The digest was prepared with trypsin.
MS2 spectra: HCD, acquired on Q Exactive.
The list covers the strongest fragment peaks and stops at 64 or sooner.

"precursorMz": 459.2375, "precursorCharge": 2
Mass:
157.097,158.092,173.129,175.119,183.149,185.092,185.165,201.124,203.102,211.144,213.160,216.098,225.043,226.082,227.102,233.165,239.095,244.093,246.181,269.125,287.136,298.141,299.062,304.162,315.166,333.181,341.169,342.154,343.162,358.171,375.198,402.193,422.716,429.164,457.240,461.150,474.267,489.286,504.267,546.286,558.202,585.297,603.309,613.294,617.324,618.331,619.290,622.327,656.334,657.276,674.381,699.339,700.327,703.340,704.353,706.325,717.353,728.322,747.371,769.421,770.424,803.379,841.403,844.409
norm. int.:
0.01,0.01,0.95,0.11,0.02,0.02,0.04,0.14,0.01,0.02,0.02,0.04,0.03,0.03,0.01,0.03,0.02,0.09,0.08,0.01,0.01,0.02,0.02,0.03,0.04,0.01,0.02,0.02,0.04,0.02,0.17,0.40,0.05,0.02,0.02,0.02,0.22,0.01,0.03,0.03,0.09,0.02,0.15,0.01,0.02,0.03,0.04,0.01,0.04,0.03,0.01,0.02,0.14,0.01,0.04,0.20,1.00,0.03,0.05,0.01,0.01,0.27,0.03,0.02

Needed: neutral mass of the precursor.
916.460 Da, found by subtracting 1.00728 from the m/z and multiplying the difference by 2.

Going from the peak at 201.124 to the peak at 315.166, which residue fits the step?
That is a gap of 114.042, so it matches asparagine (N) (residue mass 114.043).

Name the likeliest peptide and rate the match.
SINEVAER, probability 0.99

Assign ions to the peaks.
{"175.12": "y1", "304.16": "y2", "375.20": "y3", "474.27": "y4", "603.31": "y5", "717.35": "y6", "201.12": "b2", "315.17": "b3", "158.09": "y1-NH3", "287.14": "y2-NH3", "358.17": "y3-NH3", "457.24": "y4-NH3", "585.30": "y5-H2O", "699.34": "y6-H2O", "700.33": "y6-NH3", "298.14": "b3-NH3", "173.13": "a2", "216.10": "internal NE-CO", "226.08": "internal NE-H2O", "244.09": "internal NE", "343.16": "internal NEV"}
Probable co-eluting peptide: IPSDEEVK/2 at m/z 458.73, with b2 211.14, y2 246.18, y4 504.27, y5 619.29, y6 706.33, y7 803.38